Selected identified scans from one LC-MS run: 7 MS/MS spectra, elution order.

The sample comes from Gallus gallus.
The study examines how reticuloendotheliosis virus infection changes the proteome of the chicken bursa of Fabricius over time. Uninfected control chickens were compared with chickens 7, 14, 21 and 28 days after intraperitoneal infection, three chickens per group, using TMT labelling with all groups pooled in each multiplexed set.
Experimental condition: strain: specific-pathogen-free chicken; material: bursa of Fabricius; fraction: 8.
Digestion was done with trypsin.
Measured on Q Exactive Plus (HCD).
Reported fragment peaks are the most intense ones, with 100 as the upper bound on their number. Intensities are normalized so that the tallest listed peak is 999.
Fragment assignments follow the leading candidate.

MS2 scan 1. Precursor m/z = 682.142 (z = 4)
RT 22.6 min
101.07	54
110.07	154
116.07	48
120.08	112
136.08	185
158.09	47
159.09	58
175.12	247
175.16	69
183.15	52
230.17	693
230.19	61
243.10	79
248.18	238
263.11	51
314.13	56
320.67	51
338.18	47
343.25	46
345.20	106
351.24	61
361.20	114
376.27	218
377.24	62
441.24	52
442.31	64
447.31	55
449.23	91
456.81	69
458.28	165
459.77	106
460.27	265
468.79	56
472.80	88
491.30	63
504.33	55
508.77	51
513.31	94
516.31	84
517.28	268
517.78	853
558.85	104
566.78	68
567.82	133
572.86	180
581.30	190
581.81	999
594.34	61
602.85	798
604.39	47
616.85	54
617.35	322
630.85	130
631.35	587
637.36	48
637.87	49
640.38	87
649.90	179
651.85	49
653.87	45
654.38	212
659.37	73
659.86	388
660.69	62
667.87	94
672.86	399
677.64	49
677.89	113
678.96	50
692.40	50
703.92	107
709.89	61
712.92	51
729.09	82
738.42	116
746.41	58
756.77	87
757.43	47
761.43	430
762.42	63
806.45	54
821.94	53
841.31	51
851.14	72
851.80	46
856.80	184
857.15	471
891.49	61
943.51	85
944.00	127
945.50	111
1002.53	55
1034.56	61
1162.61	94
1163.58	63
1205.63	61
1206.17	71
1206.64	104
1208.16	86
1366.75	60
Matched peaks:
ion	m/z
imm Q	101.07
imm Y	136.08
y1-17	158.09
y1	175.12
intact tag	230.17
b1	343.25
b2	458.28
b4^2	472.80
y4	513.31
b5^2	516.31
b6^2	572.86
y8-17^2	594.34
y8^2	602.85
y9-17^2	651.85
b7^2	654.38
p-18^4	677.64
p-17^4	677.89
int GYNK(+229.16)	692.40
b8^2	703.92
y10^2	709.89
b13^3	738.42
y15^3	756.77
b9^2	761.43
b16^3	851.14
y13^2	891.49
Interpretation: (+229.16)-LDK(+229.16)ESLYVN(+0.98)GYNK(+229.16)PLQR [0.98]

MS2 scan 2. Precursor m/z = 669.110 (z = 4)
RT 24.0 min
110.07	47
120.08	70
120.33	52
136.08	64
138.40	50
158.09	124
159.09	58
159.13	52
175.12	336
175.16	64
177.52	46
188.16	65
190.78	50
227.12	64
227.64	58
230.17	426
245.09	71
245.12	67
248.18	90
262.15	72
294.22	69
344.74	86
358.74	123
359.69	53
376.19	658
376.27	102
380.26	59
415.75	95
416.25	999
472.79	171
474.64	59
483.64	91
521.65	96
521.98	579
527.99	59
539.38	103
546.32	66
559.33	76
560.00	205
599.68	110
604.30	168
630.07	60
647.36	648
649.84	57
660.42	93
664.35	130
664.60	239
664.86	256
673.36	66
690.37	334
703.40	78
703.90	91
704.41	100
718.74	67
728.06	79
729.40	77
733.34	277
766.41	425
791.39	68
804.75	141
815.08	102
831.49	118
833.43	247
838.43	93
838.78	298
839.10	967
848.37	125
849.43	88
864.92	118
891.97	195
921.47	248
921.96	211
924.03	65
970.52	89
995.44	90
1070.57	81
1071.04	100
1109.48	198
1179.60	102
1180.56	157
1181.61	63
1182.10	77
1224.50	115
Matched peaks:
ion	m/z
imm F	120.08
y1-17	158.09
y1	175.12
intact tag	230.17
y2-17	245.12
y2	262.15
b1^2	294.22
b2^2	358.74
y3	376.19
b3^2	416.25
b4^2	472.79
b6^3	483.64
b7^3	521.98
b5^2	546.32
b8^3	560.00
y5	604.30
b10^3	647.36
p-18^4	664.35
p-17^4	664.60
p-17^4 iso1	664.86
b11^3	690.37
b12^3	728.06
y6	733.34
b13^3	766.41
y11^2	791.39
b3	831.49
b15^3	833.43
y7	848.37
y12^2	864.92
y13^2	921.47
b10^2	970.52
y8	995.44
y9	1109.48
y10	1224.50
Interpretation: (+229.16)-K(+229.16)EDIFK(+229.16)DNFDELDNSR picked at isotope +1 [0.99]

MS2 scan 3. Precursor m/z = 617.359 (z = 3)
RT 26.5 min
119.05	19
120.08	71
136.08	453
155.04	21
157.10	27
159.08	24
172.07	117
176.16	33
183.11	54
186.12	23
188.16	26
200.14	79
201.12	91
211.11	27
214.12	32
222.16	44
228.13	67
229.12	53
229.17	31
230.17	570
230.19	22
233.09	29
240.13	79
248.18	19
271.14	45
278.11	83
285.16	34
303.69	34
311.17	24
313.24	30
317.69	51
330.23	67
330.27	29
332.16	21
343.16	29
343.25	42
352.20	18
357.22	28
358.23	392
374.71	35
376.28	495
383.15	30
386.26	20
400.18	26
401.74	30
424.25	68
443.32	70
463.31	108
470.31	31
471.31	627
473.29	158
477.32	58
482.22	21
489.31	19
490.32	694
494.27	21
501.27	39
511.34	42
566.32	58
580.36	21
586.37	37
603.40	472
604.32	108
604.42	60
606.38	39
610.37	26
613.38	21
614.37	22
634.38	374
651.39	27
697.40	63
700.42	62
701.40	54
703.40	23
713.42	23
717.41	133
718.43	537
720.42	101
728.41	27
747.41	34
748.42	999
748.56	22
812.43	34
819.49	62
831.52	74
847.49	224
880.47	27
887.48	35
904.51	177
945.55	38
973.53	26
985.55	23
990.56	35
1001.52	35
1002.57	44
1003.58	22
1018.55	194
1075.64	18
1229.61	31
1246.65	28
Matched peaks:
ion	m/z
imm Y	136.08
int VG	157.10
int GN	172.07
int NV-28	186.12
int NL-28	200.14
int LD-28	201.12
int NV	214.12
int NL	228.13
int LD	229.12
intact tag	230.17
int NVG	271.14
int YN	278.11
int GNL	285.16
a1	330.23
int NLD	343.16
b1	358.23
y1	376.28
int GNLD	400.18
a2	443.32
b2	471.31
y2	490.32
y3-17	586.37
y3	603.40
a3	606.38
b3	634.38
y4-18	700.42
y4-17	701.40
y4	718.43
a4	720.42
b4	748.42
a5	819.49
y5	831.52
b5	847.49
b6-17	887.48
b6	904.51
y6	945.55
y7-17	985.55
a7	990.56
b7-17	1001.52
b7	1018.55
Interpretation: (+229.16)-QIYNVGNLDLNK(+229.16) picked at isotope +1 [0.99]

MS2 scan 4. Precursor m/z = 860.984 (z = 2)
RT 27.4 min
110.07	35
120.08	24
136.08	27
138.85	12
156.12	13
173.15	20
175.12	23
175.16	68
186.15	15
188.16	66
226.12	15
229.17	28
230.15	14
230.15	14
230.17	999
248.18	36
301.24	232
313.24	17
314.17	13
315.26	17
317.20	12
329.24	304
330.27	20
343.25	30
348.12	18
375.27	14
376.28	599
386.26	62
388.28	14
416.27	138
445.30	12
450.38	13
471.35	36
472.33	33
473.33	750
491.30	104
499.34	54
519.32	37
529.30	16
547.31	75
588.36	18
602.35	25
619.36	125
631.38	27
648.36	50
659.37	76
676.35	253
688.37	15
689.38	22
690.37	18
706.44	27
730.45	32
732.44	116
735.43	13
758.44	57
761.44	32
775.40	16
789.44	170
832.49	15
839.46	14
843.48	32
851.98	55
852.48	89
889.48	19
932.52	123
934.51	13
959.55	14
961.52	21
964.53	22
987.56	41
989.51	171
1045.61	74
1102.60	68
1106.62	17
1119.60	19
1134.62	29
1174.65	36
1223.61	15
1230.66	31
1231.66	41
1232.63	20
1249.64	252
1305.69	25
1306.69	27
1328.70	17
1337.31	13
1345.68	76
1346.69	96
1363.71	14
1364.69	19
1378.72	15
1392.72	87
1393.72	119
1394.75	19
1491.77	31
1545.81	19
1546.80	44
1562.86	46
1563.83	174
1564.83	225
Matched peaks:
ion	m/z
intact tag	230.17
int LAE	314.17
a1	315.26
b1	343.25
y1	376.28
y2	491.30
y3	619.36
a4	648.36
b4	676.35
y4	732.44
a5	761.44
b5	789.44
y5-18	843.48
p-18^2	851.98
p-18^2 iso1	852.48
y6	932.52
a7	961.52
b7	989.51
y7	1045.61
b8	1102.60
b9	1230.66
b9 iso1	1231.66
b10	1345.68
b10 iso1	1346.69
Interpretation: (+229.16)-IDMSLAELQN(+0.98)K(+229.16) [0.99]

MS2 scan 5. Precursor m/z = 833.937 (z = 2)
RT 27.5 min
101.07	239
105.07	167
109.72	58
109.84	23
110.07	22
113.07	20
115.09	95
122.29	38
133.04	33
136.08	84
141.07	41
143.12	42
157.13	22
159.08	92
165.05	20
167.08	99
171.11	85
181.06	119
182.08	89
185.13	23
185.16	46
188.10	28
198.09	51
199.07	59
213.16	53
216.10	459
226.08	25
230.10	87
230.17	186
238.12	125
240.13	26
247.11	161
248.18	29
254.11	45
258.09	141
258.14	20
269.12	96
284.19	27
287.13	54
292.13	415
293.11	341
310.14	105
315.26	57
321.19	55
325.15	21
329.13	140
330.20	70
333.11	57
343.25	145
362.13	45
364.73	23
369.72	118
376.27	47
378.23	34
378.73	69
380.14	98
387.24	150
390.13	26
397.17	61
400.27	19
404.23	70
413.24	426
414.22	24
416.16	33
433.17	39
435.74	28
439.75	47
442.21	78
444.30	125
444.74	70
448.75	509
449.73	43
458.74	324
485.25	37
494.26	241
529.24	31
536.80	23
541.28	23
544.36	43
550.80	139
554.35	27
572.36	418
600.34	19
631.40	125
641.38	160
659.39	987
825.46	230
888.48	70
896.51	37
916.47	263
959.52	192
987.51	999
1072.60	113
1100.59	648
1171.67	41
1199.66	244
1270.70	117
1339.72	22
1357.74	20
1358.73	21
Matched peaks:
ion	m/z
imm Q	101.07
imm C(cam)	133.04
imm Y	136.08
int AS-18	141.07
int VA-28	143.12
int AL-28	157.13
int AS	159.08
int VA	171.11
y1	182.08
int AL	185.13
int LV-28	185.16
int QS-28	188.10
int QS-18	198.09
int LV	213.16
int QS	216.10
int PC(+57.02)-28	230.10
intact tag	230.17
int VAS-18	240.13
int PC(+57.02)	258.09
int VAS	258.14
int ASQ-18	269.12
int ALV	284.19
int ASQ	287.13
y2-18	292.13
y2-17	293.11
y2	310.14
a1	315.26
int PC(+57.02)A	329.13
b1	343.25
y3-17	380.14
y3	397.17
int SPC(+57.02)A	416.16
int PC(+57.02)AL	442.21
b2	444.30
int PC(+57.02)ALV	541.28
a3	544.36
b3-18	554.35
b3	572.36
a4	631.40
b4-18	641.38
b4	659.39
a6	888.48
b6	916.47
a7	959.52
b7	987.51
a8	1072.60
b8	1100.59
a9	1171.67
b9	1199.66
b10	1270.70
b11-18	1339.72
b11	1357.74
b11 iso1	1358.73
Interpretation: (+229.16)-LTQSPC(+57.02)ALVASQY [0.99]

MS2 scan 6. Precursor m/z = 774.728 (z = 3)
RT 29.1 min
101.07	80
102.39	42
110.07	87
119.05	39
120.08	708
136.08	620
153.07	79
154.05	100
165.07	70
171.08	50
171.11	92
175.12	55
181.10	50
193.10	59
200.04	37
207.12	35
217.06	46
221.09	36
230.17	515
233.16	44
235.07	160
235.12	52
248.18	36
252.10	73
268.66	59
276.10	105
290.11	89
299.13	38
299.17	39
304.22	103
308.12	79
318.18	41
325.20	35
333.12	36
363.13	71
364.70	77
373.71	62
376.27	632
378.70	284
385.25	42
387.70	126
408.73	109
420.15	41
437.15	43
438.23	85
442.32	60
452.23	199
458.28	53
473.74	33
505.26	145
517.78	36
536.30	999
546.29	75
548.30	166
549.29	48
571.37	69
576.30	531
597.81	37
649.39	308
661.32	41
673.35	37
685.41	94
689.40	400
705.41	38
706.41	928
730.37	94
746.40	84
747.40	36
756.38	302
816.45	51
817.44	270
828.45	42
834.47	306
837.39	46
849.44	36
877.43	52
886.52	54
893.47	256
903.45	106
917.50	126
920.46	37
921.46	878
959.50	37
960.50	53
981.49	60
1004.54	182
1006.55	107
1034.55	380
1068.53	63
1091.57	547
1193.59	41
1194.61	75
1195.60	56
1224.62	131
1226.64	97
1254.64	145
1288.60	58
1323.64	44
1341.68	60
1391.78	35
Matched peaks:
ion	m/z
imm Q	101.07
imm F	120.08
imm Y	136.08
int IG	171.11
int GY-28	193.10
int SM(+15.99)-18	217.06
int GY	221.09
intact tag	230.17
int SM(+15.99)	235.07
y2^2	268.66
int M(+15.99)Q	276.10
int W(+31.99)A	290.11
int QGL	299.17
int GYS	308.12
int FIG	318.18
y3^2	325.20
int M(+15.99)QG	333.12
int SM(+15.99)Q	363.13
y1	376.27
int SM(+15.99)QG	420.15
b2	505.26
y2	536.30
a3	548.30
b3	576.30
y3	649.39
b4	673.35
y4	706.41
b5-18	756.38
y5-17	817.44
y5	834.47
a6	893.47
b6-18	903.45
y6-64	917.50
b6	921.46
y6	981.49
y7-64	1004.54
a7	1006.55
b7	1034.55
y7	1068.53
b8	1091.57
y9-64	1224.62
a9	1226.64
b9	1254.64
y9	1288.60
b10-18	1323.64
b10	1341.68
Interpretation: (+229.16)-GW(+31.99)APTFIGYSM(+15.99)QGLC(+57.02)K(+229.16) [0.90]

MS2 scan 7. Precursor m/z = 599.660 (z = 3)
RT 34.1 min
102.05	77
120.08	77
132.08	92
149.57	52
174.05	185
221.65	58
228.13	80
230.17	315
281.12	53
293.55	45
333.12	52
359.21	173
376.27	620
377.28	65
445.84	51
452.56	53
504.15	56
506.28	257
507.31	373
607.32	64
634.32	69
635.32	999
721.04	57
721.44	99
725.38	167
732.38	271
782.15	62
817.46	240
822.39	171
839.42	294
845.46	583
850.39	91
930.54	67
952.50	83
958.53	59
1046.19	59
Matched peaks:
ion	m/z
imm E	102.05
imm F	120.08
int LN	228.13
intact tag	230.17
int NW(+31.99)	333.12
b1	359.21
y1	376.27
b2	506.28
y2	507.31
a3	607.32
b3	635.32
y3	725.38
b4	732.38
a5	817.46
y4-17	822.39
y4	839.42
b5	845.46
y5	952.50
b6	958.53
Interpretation: (+229.16)-EFEPLLNW(+31.99)MK(+229.16) [0.90]